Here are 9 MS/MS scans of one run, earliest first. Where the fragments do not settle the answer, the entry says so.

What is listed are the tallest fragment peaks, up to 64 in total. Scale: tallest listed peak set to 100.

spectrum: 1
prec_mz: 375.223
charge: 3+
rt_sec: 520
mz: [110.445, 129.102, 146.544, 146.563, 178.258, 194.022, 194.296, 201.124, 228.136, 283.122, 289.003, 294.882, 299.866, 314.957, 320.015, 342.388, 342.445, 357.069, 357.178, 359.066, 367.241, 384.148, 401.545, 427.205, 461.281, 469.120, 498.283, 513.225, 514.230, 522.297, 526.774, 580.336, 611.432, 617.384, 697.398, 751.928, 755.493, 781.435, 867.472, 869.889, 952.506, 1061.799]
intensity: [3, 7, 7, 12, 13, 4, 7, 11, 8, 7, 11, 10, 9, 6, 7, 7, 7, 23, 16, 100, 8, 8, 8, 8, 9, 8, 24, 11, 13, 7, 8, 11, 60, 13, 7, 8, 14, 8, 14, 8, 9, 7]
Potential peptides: no confident match
Observed mass: 1122.647 Da

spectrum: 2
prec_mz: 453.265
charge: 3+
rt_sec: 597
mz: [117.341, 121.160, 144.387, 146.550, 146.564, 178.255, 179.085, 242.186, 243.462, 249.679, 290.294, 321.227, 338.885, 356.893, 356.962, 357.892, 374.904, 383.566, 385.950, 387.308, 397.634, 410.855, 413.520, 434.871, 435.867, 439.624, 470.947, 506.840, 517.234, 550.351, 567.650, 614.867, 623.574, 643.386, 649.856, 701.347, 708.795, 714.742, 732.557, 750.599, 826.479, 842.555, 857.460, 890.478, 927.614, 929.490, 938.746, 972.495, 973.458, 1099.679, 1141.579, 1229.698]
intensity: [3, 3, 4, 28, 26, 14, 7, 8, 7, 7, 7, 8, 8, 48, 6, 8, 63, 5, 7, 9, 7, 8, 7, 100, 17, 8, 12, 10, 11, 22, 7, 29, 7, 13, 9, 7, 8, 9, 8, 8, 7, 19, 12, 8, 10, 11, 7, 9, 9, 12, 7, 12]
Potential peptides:
  LKKDRIAKEEGA (confidence 99%)
Modified residues: none; From protein: Large ribosomal subunit protein uL3 (RPL3, P39023); Protein's organism: Homo sapiens; Observed mass: 1356.773 Da
Identified fragments:
242.186 b2
387.308 c3
517.234 z5
550.351 c9 2+
614.867 c10 2+
643.386 c11 2+
701.347 z7
842.555 c7
857.460 z8
972.495 z9
1099.679 c9

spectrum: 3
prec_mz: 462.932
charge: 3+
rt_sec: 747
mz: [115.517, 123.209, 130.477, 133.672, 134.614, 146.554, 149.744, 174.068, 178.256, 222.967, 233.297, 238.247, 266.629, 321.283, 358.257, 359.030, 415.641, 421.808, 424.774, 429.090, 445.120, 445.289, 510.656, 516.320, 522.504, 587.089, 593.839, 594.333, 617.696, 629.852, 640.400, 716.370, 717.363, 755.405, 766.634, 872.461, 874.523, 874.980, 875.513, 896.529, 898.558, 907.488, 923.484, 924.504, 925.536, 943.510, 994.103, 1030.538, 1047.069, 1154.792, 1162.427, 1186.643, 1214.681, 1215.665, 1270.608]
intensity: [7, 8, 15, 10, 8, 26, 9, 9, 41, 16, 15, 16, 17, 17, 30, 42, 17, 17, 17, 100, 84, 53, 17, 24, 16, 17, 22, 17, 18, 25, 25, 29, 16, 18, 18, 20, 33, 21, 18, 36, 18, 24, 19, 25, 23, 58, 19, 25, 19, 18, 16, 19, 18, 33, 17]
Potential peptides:
  RLASARTTNPTAK (confidence 98%)
Modified residues: none; From protein: Talin-1 (TLN1, Q9Y490); Protein's organism: Homo sapiens; Observed mass: 1385.774 Da
Identified fragments:
358.257 c3
445.289 c4
516.320 c5
593.839 c11 2+
716.370 z7
872.461 z8
874.523 c8
943.510 z9
1030.538 z10
1186.643 c11
1214.681 z12
1215.665 z12+H

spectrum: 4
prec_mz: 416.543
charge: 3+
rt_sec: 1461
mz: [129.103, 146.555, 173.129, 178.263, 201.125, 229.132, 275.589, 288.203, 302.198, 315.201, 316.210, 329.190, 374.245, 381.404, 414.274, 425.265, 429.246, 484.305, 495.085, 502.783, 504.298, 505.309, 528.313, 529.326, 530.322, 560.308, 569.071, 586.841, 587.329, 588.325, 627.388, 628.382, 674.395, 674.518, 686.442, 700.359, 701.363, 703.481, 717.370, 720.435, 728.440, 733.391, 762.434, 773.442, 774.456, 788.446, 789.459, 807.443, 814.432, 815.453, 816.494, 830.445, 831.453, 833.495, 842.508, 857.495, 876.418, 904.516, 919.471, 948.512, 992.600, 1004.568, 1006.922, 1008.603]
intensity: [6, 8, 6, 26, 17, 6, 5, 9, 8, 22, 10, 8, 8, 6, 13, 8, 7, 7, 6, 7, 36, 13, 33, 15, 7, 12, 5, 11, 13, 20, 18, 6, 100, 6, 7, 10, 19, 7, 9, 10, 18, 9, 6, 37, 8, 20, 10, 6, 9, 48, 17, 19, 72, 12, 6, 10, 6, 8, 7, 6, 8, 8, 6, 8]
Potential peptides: no peptide assigned
Observed mass: 1246.607 Da

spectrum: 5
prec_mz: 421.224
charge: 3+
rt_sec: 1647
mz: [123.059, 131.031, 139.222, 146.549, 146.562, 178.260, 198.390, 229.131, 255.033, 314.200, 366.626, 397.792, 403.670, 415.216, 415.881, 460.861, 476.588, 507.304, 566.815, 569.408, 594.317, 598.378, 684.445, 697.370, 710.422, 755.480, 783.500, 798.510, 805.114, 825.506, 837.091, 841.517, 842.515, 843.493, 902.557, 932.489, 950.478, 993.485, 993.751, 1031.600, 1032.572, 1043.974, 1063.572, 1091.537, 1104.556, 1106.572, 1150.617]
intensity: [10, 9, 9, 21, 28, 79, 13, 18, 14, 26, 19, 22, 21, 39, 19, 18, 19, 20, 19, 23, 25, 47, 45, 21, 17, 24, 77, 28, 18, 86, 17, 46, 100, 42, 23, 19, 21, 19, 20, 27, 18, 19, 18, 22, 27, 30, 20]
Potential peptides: no reliable match
Observed mass: 1260.650 Da

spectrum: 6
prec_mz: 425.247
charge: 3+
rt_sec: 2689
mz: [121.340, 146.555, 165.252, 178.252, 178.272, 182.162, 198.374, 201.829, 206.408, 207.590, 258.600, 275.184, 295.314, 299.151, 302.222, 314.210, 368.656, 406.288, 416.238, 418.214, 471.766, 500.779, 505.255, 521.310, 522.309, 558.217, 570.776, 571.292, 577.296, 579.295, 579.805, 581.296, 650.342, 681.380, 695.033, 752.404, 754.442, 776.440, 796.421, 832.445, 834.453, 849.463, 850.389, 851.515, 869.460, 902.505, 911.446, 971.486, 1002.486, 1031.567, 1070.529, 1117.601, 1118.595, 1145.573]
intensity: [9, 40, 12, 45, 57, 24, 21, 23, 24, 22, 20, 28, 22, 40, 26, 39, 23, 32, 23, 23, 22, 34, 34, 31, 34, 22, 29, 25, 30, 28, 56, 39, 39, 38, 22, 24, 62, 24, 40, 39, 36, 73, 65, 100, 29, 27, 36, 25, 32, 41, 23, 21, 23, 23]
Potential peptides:
  KLFDRPQELK (confidence 25%)
Observed mass: 1272.719 Da
Identified fragments:
406.288 c3
521.310 c4
754.442 z6
869.460 z7
902.505 c7
1031.567 c8

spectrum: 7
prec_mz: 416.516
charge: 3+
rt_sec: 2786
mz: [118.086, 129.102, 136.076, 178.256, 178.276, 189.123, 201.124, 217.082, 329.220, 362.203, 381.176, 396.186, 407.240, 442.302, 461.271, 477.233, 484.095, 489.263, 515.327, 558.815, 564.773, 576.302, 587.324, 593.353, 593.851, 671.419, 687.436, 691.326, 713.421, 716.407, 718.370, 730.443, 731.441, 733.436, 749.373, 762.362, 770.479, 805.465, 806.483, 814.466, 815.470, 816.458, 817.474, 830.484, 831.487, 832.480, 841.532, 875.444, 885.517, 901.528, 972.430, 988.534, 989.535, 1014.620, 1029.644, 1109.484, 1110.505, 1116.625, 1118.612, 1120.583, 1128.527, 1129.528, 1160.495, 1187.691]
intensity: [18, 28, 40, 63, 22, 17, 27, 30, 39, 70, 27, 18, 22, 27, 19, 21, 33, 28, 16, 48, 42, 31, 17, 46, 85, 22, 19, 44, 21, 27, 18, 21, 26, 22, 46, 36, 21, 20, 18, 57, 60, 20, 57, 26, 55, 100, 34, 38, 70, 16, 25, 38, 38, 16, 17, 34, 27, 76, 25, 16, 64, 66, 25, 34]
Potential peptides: unknown
Observed mass: 1246.526 Da

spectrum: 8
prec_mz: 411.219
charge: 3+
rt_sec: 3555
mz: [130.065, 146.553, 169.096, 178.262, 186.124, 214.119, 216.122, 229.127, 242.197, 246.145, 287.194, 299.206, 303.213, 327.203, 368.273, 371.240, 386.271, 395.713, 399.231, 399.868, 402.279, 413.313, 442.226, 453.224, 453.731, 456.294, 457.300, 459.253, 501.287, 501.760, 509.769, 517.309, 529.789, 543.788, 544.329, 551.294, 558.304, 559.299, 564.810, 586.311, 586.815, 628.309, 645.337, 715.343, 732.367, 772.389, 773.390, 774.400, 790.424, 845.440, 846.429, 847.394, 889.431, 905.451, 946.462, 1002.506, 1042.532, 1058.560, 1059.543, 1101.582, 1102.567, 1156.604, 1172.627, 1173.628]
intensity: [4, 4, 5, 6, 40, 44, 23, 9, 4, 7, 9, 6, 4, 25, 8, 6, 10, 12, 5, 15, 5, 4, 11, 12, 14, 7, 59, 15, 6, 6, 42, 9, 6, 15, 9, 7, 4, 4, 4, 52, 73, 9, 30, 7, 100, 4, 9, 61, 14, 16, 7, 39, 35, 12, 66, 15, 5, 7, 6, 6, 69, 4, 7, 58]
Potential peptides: no reliable match
Observed mass: 1230.635 Da

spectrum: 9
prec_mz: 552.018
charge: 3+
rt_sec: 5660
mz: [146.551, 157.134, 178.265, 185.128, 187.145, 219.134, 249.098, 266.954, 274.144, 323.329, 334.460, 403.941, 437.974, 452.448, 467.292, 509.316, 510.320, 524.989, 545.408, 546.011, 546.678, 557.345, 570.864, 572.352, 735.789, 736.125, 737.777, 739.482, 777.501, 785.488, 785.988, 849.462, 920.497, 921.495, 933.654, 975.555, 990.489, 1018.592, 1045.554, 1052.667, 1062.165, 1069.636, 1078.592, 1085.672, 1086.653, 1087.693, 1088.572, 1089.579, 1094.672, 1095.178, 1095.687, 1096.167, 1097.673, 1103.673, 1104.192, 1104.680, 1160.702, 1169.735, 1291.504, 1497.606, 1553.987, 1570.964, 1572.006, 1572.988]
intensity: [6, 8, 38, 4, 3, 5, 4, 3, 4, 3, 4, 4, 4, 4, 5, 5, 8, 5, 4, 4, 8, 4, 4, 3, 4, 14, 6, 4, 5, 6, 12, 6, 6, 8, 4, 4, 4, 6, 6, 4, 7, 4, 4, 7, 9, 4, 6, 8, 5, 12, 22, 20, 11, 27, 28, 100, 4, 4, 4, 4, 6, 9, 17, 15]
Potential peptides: no peptide assigned
Observed mass: 1653.032 Da

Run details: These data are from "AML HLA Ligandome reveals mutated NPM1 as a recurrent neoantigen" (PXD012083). The sample analysed here came from Homo sapiens. The sample: clinical group: acute myeloid leukemia; extract: HLA-bound peptides (immunoprecipitation). The peptides were measured without protease digestion. The experiment used EThcD for fragmentation.